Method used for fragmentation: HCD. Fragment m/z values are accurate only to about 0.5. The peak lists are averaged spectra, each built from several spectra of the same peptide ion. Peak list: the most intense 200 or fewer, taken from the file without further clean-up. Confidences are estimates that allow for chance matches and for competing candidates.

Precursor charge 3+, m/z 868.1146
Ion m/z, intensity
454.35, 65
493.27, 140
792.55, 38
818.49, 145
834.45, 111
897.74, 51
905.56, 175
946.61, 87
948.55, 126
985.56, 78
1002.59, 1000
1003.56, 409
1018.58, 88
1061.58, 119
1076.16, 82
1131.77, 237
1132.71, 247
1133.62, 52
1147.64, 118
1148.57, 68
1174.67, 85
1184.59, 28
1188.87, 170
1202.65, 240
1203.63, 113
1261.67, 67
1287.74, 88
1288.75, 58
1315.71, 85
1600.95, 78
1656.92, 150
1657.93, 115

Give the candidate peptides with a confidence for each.
LLINPEEHPMLIAEPSTNTAQQR (secure, 99%)

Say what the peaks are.
1002.59 is y9 | 1003.56 is y9 isotope | 1202.65 is y11 | 905.56 is y8 | 1188.87 is y21^2 | 1656.92 is y15 | 818.49 is y7 | 1657.93 is y15 isotope | 1203.63 is y11 isotope | 1287.74 is b11 | 946.61 is b8 | 1315.71 is y12 | 1174.67 is b10 | 985.56 is y9-17 | 1600.95 is b14 | 454.35 is b4 | 1288.75 is b11 isotope | 897.74 is y16^2 | 1184.59 is y11-18

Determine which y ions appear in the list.
y7, y8, y9, y11, y12, y15, y16 and y21.

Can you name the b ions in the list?
b4, b8, b10, b11 and b14.

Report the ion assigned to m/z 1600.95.
m/z 1600.95 is due to b14, that is, the first 14 residues (LLINPEEHPMLIAE), charge 1+.